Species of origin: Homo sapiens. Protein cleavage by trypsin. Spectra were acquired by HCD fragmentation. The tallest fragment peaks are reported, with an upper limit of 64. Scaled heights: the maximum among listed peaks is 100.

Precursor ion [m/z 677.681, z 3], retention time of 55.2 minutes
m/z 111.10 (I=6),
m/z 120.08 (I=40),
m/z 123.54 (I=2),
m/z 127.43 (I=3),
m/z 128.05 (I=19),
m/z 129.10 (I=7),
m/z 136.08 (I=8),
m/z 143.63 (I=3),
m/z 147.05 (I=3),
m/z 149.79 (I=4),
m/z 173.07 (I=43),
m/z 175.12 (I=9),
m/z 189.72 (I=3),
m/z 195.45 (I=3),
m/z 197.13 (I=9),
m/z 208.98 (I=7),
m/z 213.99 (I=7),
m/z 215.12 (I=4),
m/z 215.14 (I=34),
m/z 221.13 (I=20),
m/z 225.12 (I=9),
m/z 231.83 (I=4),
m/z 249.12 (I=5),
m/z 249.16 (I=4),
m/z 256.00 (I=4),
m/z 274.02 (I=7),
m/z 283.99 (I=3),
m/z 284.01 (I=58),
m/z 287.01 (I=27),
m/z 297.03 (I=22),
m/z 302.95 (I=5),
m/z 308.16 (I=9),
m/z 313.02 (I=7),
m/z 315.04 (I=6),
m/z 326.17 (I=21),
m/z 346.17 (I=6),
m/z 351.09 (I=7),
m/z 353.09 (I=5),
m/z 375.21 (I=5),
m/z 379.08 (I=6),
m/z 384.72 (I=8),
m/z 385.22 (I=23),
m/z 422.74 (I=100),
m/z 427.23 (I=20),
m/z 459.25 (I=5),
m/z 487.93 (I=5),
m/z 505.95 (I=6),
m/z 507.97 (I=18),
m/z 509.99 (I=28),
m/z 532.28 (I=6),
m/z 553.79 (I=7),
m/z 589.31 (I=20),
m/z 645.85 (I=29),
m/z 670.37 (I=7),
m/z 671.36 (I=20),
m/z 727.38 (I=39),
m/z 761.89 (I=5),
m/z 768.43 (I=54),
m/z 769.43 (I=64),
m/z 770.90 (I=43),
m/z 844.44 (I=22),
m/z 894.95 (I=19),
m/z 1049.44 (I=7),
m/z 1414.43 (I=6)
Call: ELTFSYIAFDGVVGSGGRR
How sure: 0.99
Alternative assignments: none in contention
Formula: C91H139N25O28
Matched intensity: 54%
Cleavages seen: 9 of 18
Species: Homo sapiens
Order not shown by the fragments: E1-L2, I7-A8, F9-D10, G11-V13, G14-R18
Peaks accounted for:
* 120.08 = imm. F
* 136.08 = imm. Y
* 175.12 = y1
* 215.14 = a2
* 221.13 = internal TF-CO
* 225.12 = b2-H2O
* 249.12 = internal TF
* 326.17 = b3-H2O
* 385.22 = y8-H2O^2+
* 422.74 = y9^2+
* 553.79 = y11^2+
* 589.31 = y6
* 645.85 = y13^2+
* 670.37 = y7-H2O
* 671.36 = y7-NH3
* 727.38 = y14^2+
* 761.89 = y15-H2O^2+
* 769.43 = y8-H2O
* 770.90 = y15^2+
* 844.44 = y16^2+
* 894.95 = y17^2+